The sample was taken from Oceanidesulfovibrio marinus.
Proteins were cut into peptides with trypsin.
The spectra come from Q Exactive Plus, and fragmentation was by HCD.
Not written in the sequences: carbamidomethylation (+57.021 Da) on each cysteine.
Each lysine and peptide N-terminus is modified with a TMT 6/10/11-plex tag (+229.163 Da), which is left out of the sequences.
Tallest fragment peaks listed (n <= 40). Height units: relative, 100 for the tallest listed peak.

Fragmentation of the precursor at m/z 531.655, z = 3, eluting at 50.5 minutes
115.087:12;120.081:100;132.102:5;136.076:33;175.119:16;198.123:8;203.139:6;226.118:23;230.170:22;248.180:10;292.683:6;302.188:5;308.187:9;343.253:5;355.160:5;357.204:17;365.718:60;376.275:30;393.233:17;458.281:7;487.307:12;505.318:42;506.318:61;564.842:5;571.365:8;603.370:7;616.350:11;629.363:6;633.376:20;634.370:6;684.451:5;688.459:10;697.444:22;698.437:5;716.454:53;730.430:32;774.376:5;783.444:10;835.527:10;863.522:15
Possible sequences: {"YLPLFPQEK": "99%"}
Modifications: only the fixed ones; Elemental formula: C72[13C]8H123N13[15N]2O18; Calculated monoisotopic mass: 1591.9380 Da; Share of listed intensity explained: 81%; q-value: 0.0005; Source protein: Molybdopterin oxidoreductase (DQK91_01700, A0A6P1ZL42); Measured neutral mass: 1591.943 Da; Order taken from the database: none
Peak identities: Imm-F 120.081, Imm-Y 136.076, int(PQ-28) 198.123, int(PQ) 226.118, tag ion 230.170, y3-18^2 308.187, int(PQE) 355.160, y4-17^2 357.204, y4^2 365.718, y1 376.275, b1 393.233, y2-18 487.307, y2 505.318, b2 506.318, b3 603.370, y3-17 616.350, y3 633.376, a4 688.459, b4-18 698.437, b4 716.454, y4 730.430, a5 835.527, b5 863.522